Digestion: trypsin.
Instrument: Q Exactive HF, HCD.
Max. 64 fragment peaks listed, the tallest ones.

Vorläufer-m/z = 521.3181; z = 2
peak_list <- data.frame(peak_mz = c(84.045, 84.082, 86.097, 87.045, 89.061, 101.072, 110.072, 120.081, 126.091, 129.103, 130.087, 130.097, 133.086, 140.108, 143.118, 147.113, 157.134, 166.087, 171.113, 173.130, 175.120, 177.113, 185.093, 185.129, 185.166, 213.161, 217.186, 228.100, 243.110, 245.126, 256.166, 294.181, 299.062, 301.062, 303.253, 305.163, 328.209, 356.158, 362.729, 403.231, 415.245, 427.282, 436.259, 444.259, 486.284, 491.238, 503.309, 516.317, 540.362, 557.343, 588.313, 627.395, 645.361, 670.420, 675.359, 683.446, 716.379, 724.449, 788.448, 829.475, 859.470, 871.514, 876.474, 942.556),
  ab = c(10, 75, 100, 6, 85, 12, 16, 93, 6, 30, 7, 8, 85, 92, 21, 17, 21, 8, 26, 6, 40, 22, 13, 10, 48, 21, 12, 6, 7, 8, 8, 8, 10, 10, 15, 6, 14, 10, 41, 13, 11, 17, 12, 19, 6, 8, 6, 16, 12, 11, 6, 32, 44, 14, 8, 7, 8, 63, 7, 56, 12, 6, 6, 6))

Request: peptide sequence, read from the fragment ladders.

For precursor m/z 521.3181 and charge 2+: neutral mass 1040.622 Da.

y ions read from the C-terminal end; the starting point is water plus a proton (19.018):
y1 175.120: +156.102 = R
y3 403.231: +228.111 = tentatively D + L/I, or E + V, or M + P, order unknown
y4 516.317: +113.086 = L/I
y5 645.361: +129.044 = E
y? 829.475: +184.114 = tentatively A + L/I, order unknown
y? 942.556: +113.081 = L/I
Last y ion to whole peptide (MH+): 99.07 = V

These singly charged ions give only part of the sequence: VL{184.114}EL{228.111}R. L = Leu or Ile.

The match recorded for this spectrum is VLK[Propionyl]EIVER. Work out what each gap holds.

- K[Propionyl]: calculated 184.121, observed 184.114
- VE: calculated 228.111, observed 228.111
Peptide mass: 1040.623 Da (calculated).

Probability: 0.90
Fragment matches: Imm-E-H2O at 84.045 | Imm-L/I at 86.097 | y1 at 175.120 | a2 at 185.166 | b2 at 213.161 | y3 at 403.231 | y6^2+ at 415.245 | y4 at 516.317 | y5 at 645.361 | y6 at 829.475 | y7 at 942.556